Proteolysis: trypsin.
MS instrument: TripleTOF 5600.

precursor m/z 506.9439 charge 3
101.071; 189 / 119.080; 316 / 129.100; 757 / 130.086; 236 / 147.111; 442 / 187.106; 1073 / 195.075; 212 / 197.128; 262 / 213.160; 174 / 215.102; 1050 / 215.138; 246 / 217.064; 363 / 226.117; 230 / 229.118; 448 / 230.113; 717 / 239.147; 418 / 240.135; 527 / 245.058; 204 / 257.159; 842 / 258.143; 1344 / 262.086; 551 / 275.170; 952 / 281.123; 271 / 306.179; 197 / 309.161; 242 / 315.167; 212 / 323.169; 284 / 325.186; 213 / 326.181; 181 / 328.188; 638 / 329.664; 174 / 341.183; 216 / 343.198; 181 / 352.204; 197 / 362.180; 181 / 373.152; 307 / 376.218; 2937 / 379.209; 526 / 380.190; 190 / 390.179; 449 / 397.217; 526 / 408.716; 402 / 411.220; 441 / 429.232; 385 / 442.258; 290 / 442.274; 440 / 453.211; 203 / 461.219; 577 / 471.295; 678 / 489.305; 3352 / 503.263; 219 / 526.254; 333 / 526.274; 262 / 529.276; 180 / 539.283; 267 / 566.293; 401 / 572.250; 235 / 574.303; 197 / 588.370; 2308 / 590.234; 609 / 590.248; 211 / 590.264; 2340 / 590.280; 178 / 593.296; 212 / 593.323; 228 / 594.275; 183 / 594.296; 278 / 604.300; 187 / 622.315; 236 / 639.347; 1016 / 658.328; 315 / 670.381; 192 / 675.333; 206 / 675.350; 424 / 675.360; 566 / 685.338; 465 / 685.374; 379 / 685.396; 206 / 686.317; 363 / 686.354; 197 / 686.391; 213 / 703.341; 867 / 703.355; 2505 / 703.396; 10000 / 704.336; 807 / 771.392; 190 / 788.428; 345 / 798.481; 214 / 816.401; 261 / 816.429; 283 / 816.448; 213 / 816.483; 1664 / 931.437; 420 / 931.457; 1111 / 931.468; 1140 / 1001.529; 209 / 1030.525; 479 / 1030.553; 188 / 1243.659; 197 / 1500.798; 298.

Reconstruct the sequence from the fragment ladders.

The precursor ion at m/z 506.9439 carries charge 3+, so its neutral mass is 1517.810 Da.

The y ions, taken from the C-terminus, build up from water plus a proton (19.018):
y1 147.111: +128.093 = K
y2 275.170: +128.059 = Q
y3 376.218: +101.048 = T
y4 489.305: +113.087 = L/I
y5 588.370: +99.065 = V
y6 703.396: +115.026 = D
y7 816.483: +113.087 = L/I
Step from the final y ion to the whole peptide (MH+): 702.33 = an unresolved gap

b fragments, read from the N-terminus, starting with one proton (1.007):
b2 262.086: +261.079 = a gap that fits M(+15.99) + N (order open)
b3 390.179: +128.093 = K
b4 461.219: +71.040 = A
b5 590.264: +129.045 = E
b6 703.341: +113.077 = L/I
b7 816.429: +113.088 = L/I
b8 931.457: +115.028 = D
b9 1030.525: +99.068 = V

These singly charged ions give only part of the sequence: [261.079]KAELLDVLTQK. L is written for L/I.

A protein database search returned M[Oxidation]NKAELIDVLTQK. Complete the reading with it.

Gap 261.079 -> M[Oxidation]N (261.078)
Total: 1517.812 Da calculated, 1517.810 Da from the precursor.

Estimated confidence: confident
Interpreted peaks: 101.071 is Imm-Q; 129.100 is y1-H2O; 130.086 is y1-NH3; 147.111 is y1; 187.106 is internal DV-CO; 197.128 is internal LT-H2O; 213.160 is internal VL; 215.102 is internal DV; 215.138 is internal LT; 229.118 is internal ID; 230.113 is internal TQ; 245.058 is b2-NH3; 257.159 is y2-H2O; 258.143 is y2-NH3; 262.086 is b2; 275.170 is y2; 326.181 is b3-CH4SO; 328.188 is internal IDV; 343.198 is y6-H2O²⁺; 352.204 is y6²⁺; 362.180 is a3; 373.152 is b3-NH3; 376.218 is y3; 390.179 is b3; 397.217 is b4-CH4SO; 408.716 is b7²⁺; 429.232 is internal DVLT; 461.219 is b4; 471.295 is y4-H2O; 489.305 is y4; 572.250 is b5-H2O; 588.370 is y5; 590.264 is b5; 639.347 is b6-CH4SO; 675.350 is a6; 685.338 is b6-H2O; 685.396 is y6-H2O; 686.317 is b6-NH3; 686.391 is y12²⁺; 703.341 is b6; 703.396 is y6; 788.428 is a7; 798.481 is y7-H2O; 816.429 is b7; 816.483 is y7; 931.457 is b8; 1030.525 is b9